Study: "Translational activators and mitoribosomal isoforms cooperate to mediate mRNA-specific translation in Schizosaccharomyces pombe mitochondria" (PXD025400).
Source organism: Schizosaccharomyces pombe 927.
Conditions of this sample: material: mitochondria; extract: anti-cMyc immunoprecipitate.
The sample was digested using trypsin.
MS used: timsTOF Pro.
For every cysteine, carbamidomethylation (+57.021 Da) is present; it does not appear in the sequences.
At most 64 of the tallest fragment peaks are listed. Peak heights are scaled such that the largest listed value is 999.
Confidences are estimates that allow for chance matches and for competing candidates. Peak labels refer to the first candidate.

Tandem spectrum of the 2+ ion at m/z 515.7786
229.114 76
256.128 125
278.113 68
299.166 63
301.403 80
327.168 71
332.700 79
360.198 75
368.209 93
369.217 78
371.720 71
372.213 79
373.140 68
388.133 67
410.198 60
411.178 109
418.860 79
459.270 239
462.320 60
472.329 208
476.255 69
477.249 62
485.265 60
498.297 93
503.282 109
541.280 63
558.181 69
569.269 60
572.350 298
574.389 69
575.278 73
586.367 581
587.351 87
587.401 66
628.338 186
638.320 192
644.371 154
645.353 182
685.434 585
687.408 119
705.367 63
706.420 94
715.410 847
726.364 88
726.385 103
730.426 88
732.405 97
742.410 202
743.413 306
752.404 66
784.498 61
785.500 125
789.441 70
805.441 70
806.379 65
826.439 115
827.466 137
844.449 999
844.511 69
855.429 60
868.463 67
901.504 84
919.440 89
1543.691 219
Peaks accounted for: 472.329 y4; 586.367 y5 +N; 715.410 y6 +E; 844.449 y7 +E; 826.439 y7-H2O
Ranked matches: {"SVEENILAR": "99%"}
Modifications: none; Molecular formula: C43H75N13O16; Theoretical neutral mass: 1029.5455 Da; Explained intensity: 30%; Backbone bonds with an ion: 4 of 8; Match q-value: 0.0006; From protein: Chromatin structure-remodeling complex subunit snf21 (snf21, Q9UTN6); Location: 865-873; Precursor neutral mass: 1029.543 Da